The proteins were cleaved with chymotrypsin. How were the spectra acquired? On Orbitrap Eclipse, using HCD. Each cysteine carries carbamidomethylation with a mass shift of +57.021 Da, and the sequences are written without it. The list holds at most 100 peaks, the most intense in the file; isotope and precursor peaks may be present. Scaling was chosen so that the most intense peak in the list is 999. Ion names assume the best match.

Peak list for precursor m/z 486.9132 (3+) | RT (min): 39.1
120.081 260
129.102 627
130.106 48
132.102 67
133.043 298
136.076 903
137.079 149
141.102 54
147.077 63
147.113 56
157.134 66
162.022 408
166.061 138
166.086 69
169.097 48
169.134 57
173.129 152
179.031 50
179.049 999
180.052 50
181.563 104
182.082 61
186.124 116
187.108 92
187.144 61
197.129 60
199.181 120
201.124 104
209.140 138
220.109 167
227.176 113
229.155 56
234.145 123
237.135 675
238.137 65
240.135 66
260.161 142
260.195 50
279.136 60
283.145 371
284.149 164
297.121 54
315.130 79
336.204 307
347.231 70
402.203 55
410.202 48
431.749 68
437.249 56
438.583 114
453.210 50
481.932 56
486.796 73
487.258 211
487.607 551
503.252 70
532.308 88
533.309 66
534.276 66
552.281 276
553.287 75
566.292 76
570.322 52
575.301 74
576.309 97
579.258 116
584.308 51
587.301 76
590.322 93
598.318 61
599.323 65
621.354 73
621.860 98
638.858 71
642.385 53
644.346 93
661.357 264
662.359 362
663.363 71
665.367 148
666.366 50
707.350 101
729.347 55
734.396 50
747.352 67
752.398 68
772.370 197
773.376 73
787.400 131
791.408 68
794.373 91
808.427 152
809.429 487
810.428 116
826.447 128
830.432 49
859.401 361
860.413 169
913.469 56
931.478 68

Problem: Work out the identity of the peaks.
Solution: y1+ (179.049), b2+ (237.135), b8+ (809.429), b3+ (336.204), imm C(cam) (133.043), b5+ (552.281), b6+ (665.367), a2+ (209.140), b8+ isotope (810.428), y6+ (707.350), y7+ (794.373), b5+ isotope (553.287), b11-H2O++ (575.301), b8-H2O+ (791.408), b7+ (752.398), b5-H2O+ (534.276), b2+ isotope (238.137), b4+ (437.249), internal-SGKE (402.203), b11++ (584.308), internal-HVTD (453.210), b6+ isotope (666.366), b7-H2O+ (734.396), y1+ isotope (180.052)

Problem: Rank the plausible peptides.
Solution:
#1 VHVTDLSGKETIC [0.99]